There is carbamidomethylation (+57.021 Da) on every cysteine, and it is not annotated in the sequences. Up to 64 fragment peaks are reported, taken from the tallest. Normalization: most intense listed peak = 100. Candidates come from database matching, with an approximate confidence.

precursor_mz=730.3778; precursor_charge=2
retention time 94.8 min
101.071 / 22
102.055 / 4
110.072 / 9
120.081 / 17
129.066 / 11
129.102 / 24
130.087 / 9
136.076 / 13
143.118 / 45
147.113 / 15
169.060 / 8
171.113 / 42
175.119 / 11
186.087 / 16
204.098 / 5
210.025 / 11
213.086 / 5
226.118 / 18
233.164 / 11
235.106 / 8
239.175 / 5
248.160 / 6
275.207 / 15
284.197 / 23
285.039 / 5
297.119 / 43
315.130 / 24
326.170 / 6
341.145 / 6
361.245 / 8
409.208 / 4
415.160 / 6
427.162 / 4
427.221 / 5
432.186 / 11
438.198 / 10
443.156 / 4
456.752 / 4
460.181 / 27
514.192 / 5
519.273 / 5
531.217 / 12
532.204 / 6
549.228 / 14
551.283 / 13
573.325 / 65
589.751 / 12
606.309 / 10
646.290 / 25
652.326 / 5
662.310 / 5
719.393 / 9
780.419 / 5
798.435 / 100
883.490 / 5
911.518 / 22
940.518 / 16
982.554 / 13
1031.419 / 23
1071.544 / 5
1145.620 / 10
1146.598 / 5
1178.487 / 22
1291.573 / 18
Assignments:
mz,ion
101.071,a1
129.102,y1-H2O
130.087,y1-NH3
136.076,immonium Y
147.113,y1
169.060,b2-NH3
186.087,b2
213.086,internal PD
226.118,internal PQ
235.106,internal YA
248.160,y2
297.119,b3-H2O
315.130,b3
326.170,internal PDL
341.145,internal QPD
361.245,y3
427.221,internal PDLT
438.198,internal PQPD
460.181,b4-H2O
531.217,b5-H2O
532.204,b5-NH3
549.228,b5
551.283,internal PQPDL
573.325,y5
652.326,internal PQPDLT
662.310,b6
780.419,y7-H2O
798.435,y7
911.518,y8
982.554,y9
1145.620,y10
Suggested sequence: QGQ[+0.9840]YAIPQPDLTK, likely; else Q[+0.9840]GQYAIPQPDLTK, unlikely
The site of the modification is ambiguous.
Protein match: Poly(rC)-binding protein 2 (PCBP2, Q15366); Location: 233-245

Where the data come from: Sample: Homo sapiens. The sample: strain: primary erythroid progenitor (CFU-E) cells; material: whole cell lysate; clinical group: healthy donor; treatment: unstimulated, growth factor deprived; method: label-free LC-MS/MS, Q Exactive. Fragmentation technique: HCD.